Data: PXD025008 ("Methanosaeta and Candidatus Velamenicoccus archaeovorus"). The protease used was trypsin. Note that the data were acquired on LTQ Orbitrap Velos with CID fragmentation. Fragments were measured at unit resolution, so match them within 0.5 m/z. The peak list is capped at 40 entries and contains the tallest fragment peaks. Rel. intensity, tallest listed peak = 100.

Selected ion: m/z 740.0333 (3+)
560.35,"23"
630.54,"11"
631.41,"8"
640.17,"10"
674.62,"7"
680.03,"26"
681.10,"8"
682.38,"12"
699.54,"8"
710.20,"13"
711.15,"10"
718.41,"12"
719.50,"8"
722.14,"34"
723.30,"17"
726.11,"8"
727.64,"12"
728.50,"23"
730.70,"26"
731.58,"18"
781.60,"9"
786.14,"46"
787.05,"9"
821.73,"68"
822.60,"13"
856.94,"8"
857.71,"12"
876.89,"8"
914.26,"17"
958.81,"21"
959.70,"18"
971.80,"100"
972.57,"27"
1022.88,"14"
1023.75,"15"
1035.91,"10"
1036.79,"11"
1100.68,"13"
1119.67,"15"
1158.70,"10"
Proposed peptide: FEDNAAVIVDDEGVPKGSEVK 0.90
Modified residues: none | Chemical formula: C96H152N24O36 | Mass error: -0.9 ppm | Explained intensity: 39% | Bond coverage: 8 of 20 | Observed mass: 2217.078 Da | Residues whose order the peaks leave open: F1-E2, V7-I8, D10-V20
Annotation:
- y12++, 630.54
- y13++, 680.03
- y15++, 786.14
- y16++, 821.73
- y17++, 856.94
- y18++, 914.26
- y19++, 971.80
- b20++, 1036.79